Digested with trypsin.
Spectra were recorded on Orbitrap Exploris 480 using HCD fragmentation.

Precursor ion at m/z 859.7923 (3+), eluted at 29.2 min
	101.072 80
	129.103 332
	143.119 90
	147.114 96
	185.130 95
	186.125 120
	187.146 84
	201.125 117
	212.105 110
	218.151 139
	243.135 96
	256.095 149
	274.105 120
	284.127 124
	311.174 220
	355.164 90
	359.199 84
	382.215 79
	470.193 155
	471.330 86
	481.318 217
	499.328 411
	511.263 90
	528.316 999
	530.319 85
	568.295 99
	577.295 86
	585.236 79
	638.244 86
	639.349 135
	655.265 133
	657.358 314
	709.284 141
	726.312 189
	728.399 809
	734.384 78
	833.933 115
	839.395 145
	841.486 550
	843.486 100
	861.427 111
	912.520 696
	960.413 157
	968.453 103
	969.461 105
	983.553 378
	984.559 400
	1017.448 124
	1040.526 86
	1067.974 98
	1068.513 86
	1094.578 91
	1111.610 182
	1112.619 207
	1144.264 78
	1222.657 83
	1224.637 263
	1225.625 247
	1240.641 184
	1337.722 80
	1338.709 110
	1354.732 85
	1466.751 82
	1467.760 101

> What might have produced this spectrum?
GKLTVPADADNAALEQAALAEPNVAK
P(correct): 99%

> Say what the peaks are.
* 147.114 = y1
* 218.151 = y2
* 528.316 = y5
* 657.358 = y6
* 728.399 = y7
* 841.486 = y8
* 912.520 = y9
* 983.553 = y10
* 1111.610 = y11
* 1240.641 = y12
* 186.125 = b2
* 499.328 = b5
* 577.295 = b12++
* 1224.637 = b13
* 1337.722 = b14
* 1466.751 = b15
* 129.103 = y1-H2O
* 201.125 = y2-NH3
* 639.349 = y6-H2O
* 1094.578 = y11-NH3
* 1222.657 = y12-H2O
* 481.318 = b5-H2O
* 568.295 = b12-H2O++
* 471.330 = a5
* 185.130 = int AL
* 212.105 = int PN
* 243.135 = int LE
* 284.127 = int PAD
* 311.174 = int PNV
* 355.164 = int PADA
* 470.193 = int PADAD
* 101.072 = immonium Q
* 984.559 = y10 isotope
* 1112.619 = y11 isotope
* 1467.760 = b15 isotope

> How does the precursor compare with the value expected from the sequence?
Error in ppm: +4.1 (calculated m/z 859.7888).

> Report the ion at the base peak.
It is y5 at m/z 528.316: the last 5 residues (PNVAK), charge 1+.

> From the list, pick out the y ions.
y1, y2, y5, y6, y7, y8, y9, y10, y11 and y12.